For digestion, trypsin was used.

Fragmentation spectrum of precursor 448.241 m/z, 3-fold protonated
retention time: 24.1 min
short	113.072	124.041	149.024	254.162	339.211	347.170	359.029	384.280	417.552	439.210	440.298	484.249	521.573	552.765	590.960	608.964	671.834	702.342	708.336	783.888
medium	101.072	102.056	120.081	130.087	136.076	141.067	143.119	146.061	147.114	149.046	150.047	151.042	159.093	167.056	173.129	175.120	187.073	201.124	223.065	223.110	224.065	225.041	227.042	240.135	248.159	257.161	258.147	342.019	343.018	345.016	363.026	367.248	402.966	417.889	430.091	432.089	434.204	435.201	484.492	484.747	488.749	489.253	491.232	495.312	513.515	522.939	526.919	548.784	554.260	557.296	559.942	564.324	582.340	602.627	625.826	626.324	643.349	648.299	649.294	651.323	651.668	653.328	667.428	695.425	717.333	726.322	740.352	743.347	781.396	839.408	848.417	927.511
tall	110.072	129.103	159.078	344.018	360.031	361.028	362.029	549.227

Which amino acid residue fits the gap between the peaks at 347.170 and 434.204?
Delta = 87.034; match: serine (S) (residue mass 87.032).

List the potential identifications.
RPLQSLVDSGDR [99%]

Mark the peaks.
101.072 -> Imm-Q, 175.120 -> y_1, 248.159 -> b_4^2, 254.162 -> b_2, 339.211 -> b_6-18^2, 347.170 -> y_3, 367.248 -> b_3, 434.204 -> y_4, 495.312 -> b_4, 549.227 -> y_5, 564.324 -> b_5-18, 582.340 -> b_5, 648.299 -> y_6, 667.428 -> a_6, 695.425 -> b_6, 848.417 -> y_8

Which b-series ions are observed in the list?
b2, b3, b4, b5 and b6.

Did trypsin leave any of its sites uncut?
Missed sites: 0.

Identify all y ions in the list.
y1, y3, y4, y5, y6 and y8.